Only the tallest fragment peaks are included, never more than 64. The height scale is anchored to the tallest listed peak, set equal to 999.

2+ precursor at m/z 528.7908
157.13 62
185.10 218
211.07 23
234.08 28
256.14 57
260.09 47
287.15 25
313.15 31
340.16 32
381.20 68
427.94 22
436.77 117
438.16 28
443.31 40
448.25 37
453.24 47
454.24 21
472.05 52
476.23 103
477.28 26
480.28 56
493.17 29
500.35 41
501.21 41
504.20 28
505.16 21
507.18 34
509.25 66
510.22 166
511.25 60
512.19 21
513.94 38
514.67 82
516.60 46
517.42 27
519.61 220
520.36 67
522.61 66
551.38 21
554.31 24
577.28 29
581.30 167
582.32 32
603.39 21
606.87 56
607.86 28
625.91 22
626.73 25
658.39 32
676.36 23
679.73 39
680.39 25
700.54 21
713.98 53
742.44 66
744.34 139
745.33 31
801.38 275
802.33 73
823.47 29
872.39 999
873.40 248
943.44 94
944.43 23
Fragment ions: 234.08: y2; 381.20: y3; 480.28: y4; 581.30: y5; 744.34: y6; 801.38: y7; 872.39: y8; 436.77: y8^2; 943.44: y9; 185.10: b2; 256.14: b3; 313.15: b4; 476.23: b5; 577.28: b6; 676.36: b7; 823.47: b8; 658.39: b7-H2O; 157.13: a2; 448.25: a5; 519.61: parent-H2O^2; 477.28: b5 iso1; 582.32: y5 iso1; 745.33: y6 iso1; 802.33: y7 iso1; 873.40: y8 iso1; 944.43: y9 iso1
Suggested sequence: LAAGYTVFSK
Match confidence: 99%
Modifications: none
Elemental formula: C50H77N11O14
Calculated mass: 1055.5651 Da
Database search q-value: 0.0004
Observed mass: 1055.567 Da

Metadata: Recorded for this sample: run type: standard; material: synthetic tryptic peptide pool. The measurements used Orbitrap Fusion ETD as the mass spectrometer and CID for fragmentation. MS2 resolution: low (0.5 m/z tolerance). Origin: chemical peptide synthesis.